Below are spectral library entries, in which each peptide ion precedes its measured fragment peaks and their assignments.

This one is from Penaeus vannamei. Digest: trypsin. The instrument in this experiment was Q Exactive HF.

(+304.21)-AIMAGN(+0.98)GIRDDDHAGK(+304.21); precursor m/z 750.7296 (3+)
[110.071, 91] [Imm-H]
[141.093, 112]
[143.099, 340]
[143.110, 96]
[145.098, 410]
[145.109, 224]
[147.109, 116]
[161.110, 113]
[163.111, 249]
[201.182, 860]
[203.182, 84]
[219.192, 637]
[219.354, 146]
[221.193, 93]
[253.128, 94]
[305.208, 314] [intact tag]
[373.224, 186]
[376.247, 669] [b1]
[440.278, 231]
[451.312, 81] [y1]
[468.273, 999]
[489.329, 220] [b2]
[508.334, 116] [y2]
[532.206, 124]
[551.305, 127]
[569.319, 210]
[579.371, 97] [y3]
[587.325, 89]
[620.364, 93] [b3]
[672.292, 147]
[694.362, 307] [y10²⁺]
[695.357, 116]
[716.434, 266] [y4]
[717.423, 117]
[732.378, 134]
[767.868, 145] [b12²⁺]
[863.447, 147] [b6]
[881.916, 86]
[973.485, 176]
[1045.514, 96]
Match confidence: secure, 98%

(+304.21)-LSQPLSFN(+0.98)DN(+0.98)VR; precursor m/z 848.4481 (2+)
[110.071, 319]
[136.076, 341]
[139.086, 118]
[141.093, 208]
[143.099, 160]
[145.099, 248]
[147.110, 181]
[149.116, 108]
[157.097, 110]
[163.110, 135]
[175.119, 409] [y1]
[201.182, 437]
[203.183, 297]
[205.190, 173]
[215.139, 237]
[219.193, 338]
[221.194, 246]
[223.201, 138]
[243.133, 294]
[253.077, 111]
[259.092, 124]
[274.187, 999] [y2]
[305.208, 262]
[323.217, 195]
[372.176, 166]
[389.215, 176] [y3]
[418.293, 403] [b1]
[451.312, 306]
[503.257, 129]
[504.242, 237] [y4]
[505.322, 112] [b2]
[608.295, 218]
[633.384, 148] [b3]
[642.357, 109]
[650.889, 126]
[686.341, 245]
[1063.510, 101] [y9]
[1278.594, 117] [y11]
[1391.673, 106]
[1392.677, 106]
Match confidence: probable, 95%

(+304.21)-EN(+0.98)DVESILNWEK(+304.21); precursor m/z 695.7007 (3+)
[110.071, 394]
[136.075, 326]
[141.093, 236]
[143.101, 355]
[145.099, 484]
[147.110, 227]
[158.081, 223]
[159.091, 635] [Imm-W]
[160.087, 203]
[163.111, 258]
[175.120, 227]
[183.149, 317]
[201.182, 842]
[202.082, 780]
[203.183, 184]
[211.145, 199]
[219.193, 844]
[221.195, 216]
[227.103, 245]
[253.079, 413]
[305.209, 456] [intact tag]
[310.139, 226]
[328.151, 193]
[418.290, 207]
[434.253, 243] [b1]
[436.250, 663]
[451.315, 999] [y1]
[533.320, 307]
[549.277, 275] [b2]
[567.291, 586]
[580.358, 340] [y2]
[664.303, 301] [b3]
[668.389, 207]
[674.915, 544]
[686.365, 301]
[714.359, 814]
[892.417, 233] [b5]
[961.437, 346] [b6-H2O]
[979.452, 298] [b6]
[1092.526, 193] [b7]
Match confidence: secure, 99%

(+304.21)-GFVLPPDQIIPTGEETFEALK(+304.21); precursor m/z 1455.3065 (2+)
[139.086, 36]
[141.093, 176]
[147.110, 164]
[149.116, 33]
[159.104, 47]
[203.183, 205]
[205.190, 42]
[221.194, 159]
[223.200, 36]
[305.206, 68]
[310.139, 39] [internal PPD]
[362.227, 219] [b1]
[385.171, 37] [internal PTGE]
[438.198, 90] [internal PPDQ]
[451.311, 249] [y1]
[481.300, 251] [a2]
[508.296, 39]
[509.296, 637] [b2]
[523.287, 75]
[551.282, 157] [internal PPDQI]
[564.396, 92] [y2]
[580.369, 240] [a3]
[607.371, 87]
[608.364, 999] [b3]
[635.432, 96] [y3]
[636.362, 73]
[664.366, 210] [internal PPDQII]
[693.453, 151] [a4]
[720.450, 42]
[721.448, 919] [b4]
[764.477, 40] [y4]
[1030.585, 59] [b7]
[1095.091, 41] [y17²⁺]
[1158.641, 51] [b8]
[1221.600, 37]
[1271.728, 56] [b9]
[1384.806, 62] [b10]
[1525.802, 180] [y11]
[2189.167, 59] [y17]
[2190.140, 57]
Match confidence: secure, 99%